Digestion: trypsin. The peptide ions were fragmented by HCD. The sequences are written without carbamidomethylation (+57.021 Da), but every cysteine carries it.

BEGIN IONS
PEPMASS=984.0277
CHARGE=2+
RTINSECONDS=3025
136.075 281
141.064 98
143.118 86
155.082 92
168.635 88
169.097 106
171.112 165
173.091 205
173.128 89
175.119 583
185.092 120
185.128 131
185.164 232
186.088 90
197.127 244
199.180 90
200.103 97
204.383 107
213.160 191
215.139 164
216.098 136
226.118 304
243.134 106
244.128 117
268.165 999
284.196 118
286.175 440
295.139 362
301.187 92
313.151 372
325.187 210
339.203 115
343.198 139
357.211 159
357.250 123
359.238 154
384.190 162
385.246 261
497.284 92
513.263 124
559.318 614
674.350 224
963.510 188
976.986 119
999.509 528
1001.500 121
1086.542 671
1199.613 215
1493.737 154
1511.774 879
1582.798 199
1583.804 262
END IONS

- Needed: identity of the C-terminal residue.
  Arginine (R).

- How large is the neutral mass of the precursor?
  1966.041 Da = 2 × (m/z − 1.00728).

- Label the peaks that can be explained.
  m/z 175.119: y_1+ +R
m/z 359.238: y_3+ +AL
m/z 559.318: y_5+ +AE
m/z 674.350: y_6+ +D
m/z 999.509: y_9+ +PVE
m/z 1086.542: y_10+ +S
m/z 1199.613: y_11+ +I
m/z 1511.774: y_14+ +PSQ
m/z 1582.798: y_15+ +A
m/z 173.091: b_2+ +AT
m/z 286.175: b_3+ +I
m/z 385.246: b_4+ +V
m/z 1493.737: y_14-H2O+
m/z 155.082: b_2-H2O+
m/z 268.165: b_3-H2O+
m/z 357.250: a_4+
m/z 143.118: internal VA-CO
m/z 169.097: internal AP
m/z 171.112: internal VA
m/z 185.092: internal PS
m/z 185.128: internal AL
m/z 185.164: internal IV-CO
m/z 197.127: internal PV
m/z 213.160: internal IV
m/z 215.139: internal TI
m/z 216.098: internal SQ
m/z 284.196: internal IVA
m/z 295.139: internal PSQ-H2O
m/z 313.151: internal PSQ
m/z 384.190: internal APSQ
m/z 513.263: internal PSQIS
m/z 1583.804: y_15+ 13C

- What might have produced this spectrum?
  ATIVAPSQISPVEDAEALR (99%)

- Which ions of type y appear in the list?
  y1, y3, y5, y6, y9, y10, y11, y14 and y15.

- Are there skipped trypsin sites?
  No missed sites.

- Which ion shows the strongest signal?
  That's b_3-H2O+ at m/z 268.165, in other words the first 3 residues (ATI), charge 1+ after loss of water.